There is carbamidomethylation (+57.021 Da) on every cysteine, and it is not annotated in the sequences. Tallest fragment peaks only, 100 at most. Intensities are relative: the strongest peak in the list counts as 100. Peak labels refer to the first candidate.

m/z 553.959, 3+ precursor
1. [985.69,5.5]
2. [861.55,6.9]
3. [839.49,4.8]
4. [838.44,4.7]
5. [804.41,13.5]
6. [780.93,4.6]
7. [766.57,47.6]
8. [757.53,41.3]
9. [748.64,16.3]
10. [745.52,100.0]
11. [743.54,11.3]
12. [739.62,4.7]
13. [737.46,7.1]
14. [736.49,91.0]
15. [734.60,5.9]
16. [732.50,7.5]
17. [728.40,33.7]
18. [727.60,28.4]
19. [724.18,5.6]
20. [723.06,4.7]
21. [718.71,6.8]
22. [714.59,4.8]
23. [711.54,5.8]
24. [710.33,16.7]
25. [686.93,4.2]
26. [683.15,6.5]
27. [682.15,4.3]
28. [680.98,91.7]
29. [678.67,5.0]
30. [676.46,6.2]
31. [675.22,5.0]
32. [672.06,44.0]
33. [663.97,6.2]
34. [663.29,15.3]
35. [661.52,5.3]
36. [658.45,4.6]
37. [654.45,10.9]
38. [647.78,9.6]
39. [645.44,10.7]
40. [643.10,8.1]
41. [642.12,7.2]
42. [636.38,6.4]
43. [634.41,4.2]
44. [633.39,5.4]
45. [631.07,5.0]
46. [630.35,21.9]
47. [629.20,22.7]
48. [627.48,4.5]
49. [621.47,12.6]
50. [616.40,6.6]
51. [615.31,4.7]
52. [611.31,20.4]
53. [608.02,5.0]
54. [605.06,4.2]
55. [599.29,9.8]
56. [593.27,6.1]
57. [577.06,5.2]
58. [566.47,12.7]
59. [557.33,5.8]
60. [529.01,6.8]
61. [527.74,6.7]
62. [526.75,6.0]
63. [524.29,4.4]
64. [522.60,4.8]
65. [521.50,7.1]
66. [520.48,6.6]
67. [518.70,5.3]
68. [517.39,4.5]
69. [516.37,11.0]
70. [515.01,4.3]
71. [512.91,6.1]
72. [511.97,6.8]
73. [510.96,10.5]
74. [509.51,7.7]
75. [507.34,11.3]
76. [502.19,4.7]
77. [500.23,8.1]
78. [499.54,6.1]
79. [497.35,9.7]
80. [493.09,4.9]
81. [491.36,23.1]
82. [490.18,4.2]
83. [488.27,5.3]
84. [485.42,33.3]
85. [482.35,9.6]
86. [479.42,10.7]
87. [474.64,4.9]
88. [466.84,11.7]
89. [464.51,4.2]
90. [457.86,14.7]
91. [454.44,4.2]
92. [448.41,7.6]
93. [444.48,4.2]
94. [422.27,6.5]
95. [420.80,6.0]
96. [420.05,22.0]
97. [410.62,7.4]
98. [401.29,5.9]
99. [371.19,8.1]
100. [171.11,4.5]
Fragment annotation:
- 171.11: b2
- 371.19: y3
- 401.29: b4
- 457.86: b8-H2O++
- 466.84: b8++
- 497.35: y12+++
- 500.23: y4
- 507.34: b9-H2O++
- 516.37: b9++
- 566.47: y9++
- 611.31: y5-H2O
- 621.47: y10-H2O++
- 629.20: y5
- 645.44: b11++
- 672.06: y11-H2O++
- 676.46: b6
- 680.98: y11++
- 710.33: y6-H2O
- 728.40: y6
- 736.49: y12-H2O++
- 745.52: y12++
- 757.53: b13++
- 804.41: b7
Proposed sequence: GLETKFKQVEESHK (confidence 99%)
PTMs: none
Molecular formula: C73H118N20O24
Intensity explained: 49%
Protein match: Noelin (Olfm1, O88998)
Residues: 131-144
Taxon: Mus musculus
Precursor neutral mass: 1658.855 Da
Order taken from the database: G1-L2, S12-H13

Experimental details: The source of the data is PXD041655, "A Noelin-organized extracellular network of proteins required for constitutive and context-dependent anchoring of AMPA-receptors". The study's record names Mus musculus and Rattus norvegicus. Experimental condition: method: Orbitrap Elite, nanoLC-MS/MS, CID top-10, positive; genotype: wild type; treatment: affinity purification with anti-His-tag antibody. Digest: trypsin. Fragmentation | CID. The fragment scans are low resolution (about ±0.5 m/z).